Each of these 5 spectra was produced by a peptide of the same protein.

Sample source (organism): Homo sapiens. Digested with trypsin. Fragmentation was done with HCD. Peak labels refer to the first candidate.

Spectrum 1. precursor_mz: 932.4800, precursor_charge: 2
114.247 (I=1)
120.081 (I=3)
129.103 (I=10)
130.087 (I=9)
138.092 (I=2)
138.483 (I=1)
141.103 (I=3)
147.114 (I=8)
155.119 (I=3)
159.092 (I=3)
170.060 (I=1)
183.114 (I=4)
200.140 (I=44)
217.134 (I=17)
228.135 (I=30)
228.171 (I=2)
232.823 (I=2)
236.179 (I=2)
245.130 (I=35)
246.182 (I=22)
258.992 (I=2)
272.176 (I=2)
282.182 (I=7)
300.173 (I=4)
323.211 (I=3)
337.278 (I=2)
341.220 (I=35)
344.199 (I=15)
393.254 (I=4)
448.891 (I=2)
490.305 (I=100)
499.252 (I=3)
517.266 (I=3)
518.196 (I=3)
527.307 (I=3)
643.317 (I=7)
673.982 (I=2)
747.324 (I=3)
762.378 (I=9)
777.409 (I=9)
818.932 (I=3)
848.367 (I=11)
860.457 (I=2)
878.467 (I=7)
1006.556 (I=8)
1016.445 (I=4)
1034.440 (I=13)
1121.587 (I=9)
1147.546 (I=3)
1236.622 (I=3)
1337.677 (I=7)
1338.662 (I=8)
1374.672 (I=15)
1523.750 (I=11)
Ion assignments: y1 +K at 147.11, y2 +V at 246.18, y3 +F at 393.25, y4 +P at 490.31, y7 +TAD at 777.41, y8 +T at 878.47, y9 +K at 1006.56, y10 +D at 1121.59, y11 +N(deam) at 1236.62, y12 +T at 1337.68, y13 +W at 1523.75, y13^2+ at 762.38, y14^2+ +I at 818.93, b2 +NL at 228.14, b3 +I at 341.22, b4 +W at 527.31, b12 at 1374.67, y1-H2O at 129.10, y1-NH3 at 130.09, y2-H2O at 228.17, y8-H2O at 860.46, b3-H2O at 323.21, a2 at 200.14, int. PF-CO at 217.13, int. PF at 245.13, int. IW-CO at 272.18, int. IW at 300.17, int. PFV at 344.20, Imm-F at 120.08, Imm-W at 159.09
Potential peptides:
- NLIWTN(deam)DKTTADPFVK (0.99)

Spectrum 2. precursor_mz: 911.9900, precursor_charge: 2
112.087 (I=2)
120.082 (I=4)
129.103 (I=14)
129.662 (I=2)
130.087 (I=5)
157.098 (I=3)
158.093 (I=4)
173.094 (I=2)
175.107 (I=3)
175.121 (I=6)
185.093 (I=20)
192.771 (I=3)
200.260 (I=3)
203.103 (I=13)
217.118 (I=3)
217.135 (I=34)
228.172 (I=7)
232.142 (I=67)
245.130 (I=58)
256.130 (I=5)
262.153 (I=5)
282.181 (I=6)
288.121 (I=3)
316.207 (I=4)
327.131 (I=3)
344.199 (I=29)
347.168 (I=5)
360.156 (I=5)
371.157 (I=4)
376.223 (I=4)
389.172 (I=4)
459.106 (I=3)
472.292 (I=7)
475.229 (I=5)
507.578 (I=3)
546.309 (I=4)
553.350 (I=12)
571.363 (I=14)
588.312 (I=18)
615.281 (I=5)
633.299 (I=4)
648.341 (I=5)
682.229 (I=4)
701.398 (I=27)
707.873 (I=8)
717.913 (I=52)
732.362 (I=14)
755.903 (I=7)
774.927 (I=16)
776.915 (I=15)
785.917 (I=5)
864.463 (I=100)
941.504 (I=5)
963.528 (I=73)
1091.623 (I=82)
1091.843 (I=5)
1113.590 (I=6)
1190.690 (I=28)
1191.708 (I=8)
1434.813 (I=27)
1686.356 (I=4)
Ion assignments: y1 +R at 175.12, y2 +G at 232.14, y3 +D at 347.17, y4 +Q at 475.23, y5 +L at 588.31, y6 +L at 701.40, y7 +Y at 864.46, y8 +V at 963.53, y9 +K at 1091.62, y9^2+ at 546.31, y10 +V at 1190.69, y12 +PF at 1434.81, y12^2+ at 717.91, b2 +TT at 203.10, b4 +AD at 389.17, b6 +PF at 633.30, b7 +V at 732.36, y1-NH3 at 158.09, b2-H2O at 185.09, b3-H2O at 256.13, b4-H2O at 371.16, b6-H2O at 615.28, b9-H2O at 941.50, a2 at 175.11, int. TA at 173.09, int. PF-CO at 217.14, int. VK at 228.17, int. PF at 245.13, int. TAD at 288.12, int. PFV at 344.20, int. DPF at 360.16, int. VYL at 376.22, int. PFVK at 472.29, int. PFVKV at 571.36, Imm-R-NH3 at 112.09, Imm-F at 120.08
Potential peptides:
- TTADPFVKVYLLQDGR (0.99)

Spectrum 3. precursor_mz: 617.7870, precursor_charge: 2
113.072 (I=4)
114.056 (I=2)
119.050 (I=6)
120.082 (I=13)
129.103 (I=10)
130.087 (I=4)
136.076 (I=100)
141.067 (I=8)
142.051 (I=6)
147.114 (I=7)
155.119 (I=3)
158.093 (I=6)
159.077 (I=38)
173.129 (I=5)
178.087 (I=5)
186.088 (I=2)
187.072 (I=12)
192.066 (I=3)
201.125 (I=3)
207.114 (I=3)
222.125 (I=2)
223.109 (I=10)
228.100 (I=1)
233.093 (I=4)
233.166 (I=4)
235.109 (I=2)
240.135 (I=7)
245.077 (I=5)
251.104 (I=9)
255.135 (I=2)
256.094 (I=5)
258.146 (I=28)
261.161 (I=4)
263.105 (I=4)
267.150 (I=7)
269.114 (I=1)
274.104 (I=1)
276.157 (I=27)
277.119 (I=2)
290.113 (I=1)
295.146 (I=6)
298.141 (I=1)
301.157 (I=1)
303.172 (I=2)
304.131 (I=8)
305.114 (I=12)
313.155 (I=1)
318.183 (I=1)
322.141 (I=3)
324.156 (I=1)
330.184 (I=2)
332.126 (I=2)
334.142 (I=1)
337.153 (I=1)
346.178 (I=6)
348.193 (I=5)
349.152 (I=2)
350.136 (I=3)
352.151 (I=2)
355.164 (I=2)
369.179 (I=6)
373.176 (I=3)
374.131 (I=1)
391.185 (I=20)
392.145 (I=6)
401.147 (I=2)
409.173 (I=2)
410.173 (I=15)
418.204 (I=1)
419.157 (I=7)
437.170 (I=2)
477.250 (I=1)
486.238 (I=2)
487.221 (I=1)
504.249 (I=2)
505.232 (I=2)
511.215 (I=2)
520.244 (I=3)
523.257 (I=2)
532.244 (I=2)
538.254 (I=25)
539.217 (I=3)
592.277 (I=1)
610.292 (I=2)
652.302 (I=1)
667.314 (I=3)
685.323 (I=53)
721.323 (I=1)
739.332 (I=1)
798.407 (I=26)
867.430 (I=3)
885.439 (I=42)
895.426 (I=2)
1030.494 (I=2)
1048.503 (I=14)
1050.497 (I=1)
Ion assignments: y1 +K at 147.11, y2 +E at 276.16, y3 +D at 391.19, y4 +F at 538.25, y5 +F at 685.32, y6 +I at 798.41, y7 +S at 885.44, y8 +Y at 1048.50, b2 +N(deam)A at 187.07, b3 +Y at 350.14, b4 +S at 437.17, y1-H2O at 129.10, y1-NH3 at 130.09, y2-H2O at 258.15, y3-H2O at 373.18, y4-H2O at 520.24, y5-H2O at 667.31, y7-H2O at 867.43, y8-H2O at 1030.49, b3-H2O at 332.13, b4-H2O at 419.16, b5-H2O at 532.24, a2 at 159.08, a3 at 322.14, a4 at 409.17, int. SI-CO at 173.13, int. SI at 201.13, int. AY-CO at 207.11, int. YS-CO at 223.11, int. YS-H2O at 233.09, int. IF-CO at 233.17, int. AY at 235.11, int. DE at 245.08, int. YS at 251.10, int. IF at 261.16, int. FD at 263.11, int. FF-CO at 267.15, int. FF at 295.15, int. SIF-H2O at 330.18, int. SIF at 348.19, int. FDE at 392.15, int. FFD at 410.17, int. IFFD at 523.26, int. FFDE at 539.22, Imm-F at 120.08, Imm-Y at 136.08
Potential peptides:
- N(deam)AYSIFFDEK (0.99)

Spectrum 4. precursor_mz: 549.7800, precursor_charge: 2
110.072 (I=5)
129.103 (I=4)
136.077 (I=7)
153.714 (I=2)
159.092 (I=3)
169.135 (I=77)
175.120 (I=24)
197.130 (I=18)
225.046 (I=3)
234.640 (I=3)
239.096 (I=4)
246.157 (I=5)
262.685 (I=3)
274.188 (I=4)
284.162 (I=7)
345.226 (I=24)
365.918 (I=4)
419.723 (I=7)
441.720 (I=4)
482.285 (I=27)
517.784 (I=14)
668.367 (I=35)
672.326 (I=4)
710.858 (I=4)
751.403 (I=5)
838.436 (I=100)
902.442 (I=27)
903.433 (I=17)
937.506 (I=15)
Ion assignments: y1 +R at 175.12, y2 +V at 274.19, y3 +A at 345.23, y4 +H at 482.29, y5 +W at 668.37, y7 +SM(ox) at 902.44, b2 +PV at 197.13, b3 +S at 284.16, y6-CH4SO at 751.40, y7-CH4SO at 838.44, y8-CH4SO at 937.51, a2 at 169.14, parent-CH4SO^2+ at 517.78, Imm-H at 110.07, Imm-W at 159.09
Potential peptides:
- PVSM(ox)WHAVR (0.99)

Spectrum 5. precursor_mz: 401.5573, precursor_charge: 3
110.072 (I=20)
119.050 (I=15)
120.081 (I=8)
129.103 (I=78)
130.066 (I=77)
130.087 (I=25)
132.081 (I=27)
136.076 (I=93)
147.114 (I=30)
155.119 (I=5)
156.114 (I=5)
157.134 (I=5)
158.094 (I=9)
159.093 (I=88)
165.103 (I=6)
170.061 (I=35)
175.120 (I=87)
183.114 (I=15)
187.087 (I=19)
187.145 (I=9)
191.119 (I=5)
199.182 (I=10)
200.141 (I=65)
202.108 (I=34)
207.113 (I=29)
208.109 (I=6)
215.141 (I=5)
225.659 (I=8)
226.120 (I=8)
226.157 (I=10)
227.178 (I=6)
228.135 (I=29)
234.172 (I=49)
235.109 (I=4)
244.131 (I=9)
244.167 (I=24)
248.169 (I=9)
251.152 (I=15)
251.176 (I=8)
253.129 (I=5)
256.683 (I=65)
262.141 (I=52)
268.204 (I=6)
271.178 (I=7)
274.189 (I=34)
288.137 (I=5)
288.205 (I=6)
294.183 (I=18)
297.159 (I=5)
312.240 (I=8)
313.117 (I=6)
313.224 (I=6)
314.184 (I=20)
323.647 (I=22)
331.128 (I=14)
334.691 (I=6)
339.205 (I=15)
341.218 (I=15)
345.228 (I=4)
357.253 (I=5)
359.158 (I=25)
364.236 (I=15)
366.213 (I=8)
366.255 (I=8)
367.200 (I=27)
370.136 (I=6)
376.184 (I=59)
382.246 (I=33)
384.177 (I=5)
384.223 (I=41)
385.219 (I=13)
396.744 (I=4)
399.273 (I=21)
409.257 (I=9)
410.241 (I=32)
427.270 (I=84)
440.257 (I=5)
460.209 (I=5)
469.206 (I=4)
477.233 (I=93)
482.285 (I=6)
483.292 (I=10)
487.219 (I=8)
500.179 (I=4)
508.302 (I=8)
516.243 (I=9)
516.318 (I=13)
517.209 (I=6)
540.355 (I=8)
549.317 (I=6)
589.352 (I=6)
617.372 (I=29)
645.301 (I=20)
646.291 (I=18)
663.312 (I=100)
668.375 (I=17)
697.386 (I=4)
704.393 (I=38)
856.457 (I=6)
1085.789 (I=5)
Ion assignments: y1 +K at 147.11, y2 +D at 262.14, y3 +N at 376.18, y4 +T at 477.23, y5 +W at 663.31, b2 +AK at 200.14, b3 +N at 314.18, b4 +L at 427.27, b5 +I at 540.36, y1-H2O at 129.10, y1-NH3 at 130.09, y2-H2O at 244.13, y3-NH3 at 359.16, y4-NH3 at 460.21, y5-H2O at 645.30, y5-NH3 at 646.29, y5-NH3^2+ at 323.65, b2-NH3 at 183.11, b3-NH3 at 297.16, b4-H2O at 409.26, b4-NH3 at 410.24, a4 at 399.27, int. TND-H2O at 313.12, int. TND at 331.13, int. NLI at 341.22, int. WTND at 517.21, Imm-W at 159.09
Potential peptides:
- AKNLIWTNDK (0.99)

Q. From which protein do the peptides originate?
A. Synaptotagmin-12 (SYT12, Q8IV01).

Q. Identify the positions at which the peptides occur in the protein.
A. NAYSIFFDEK (211-220), AKNLIWTNDK (307-316), NLIWTNDKTTADPFVK (309-324), TTADPFVKVYLLQDGR (317-332), PVSMWHAVR (411-419).

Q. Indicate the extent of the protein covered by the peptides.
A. A total of 45 of 421 residues (11%).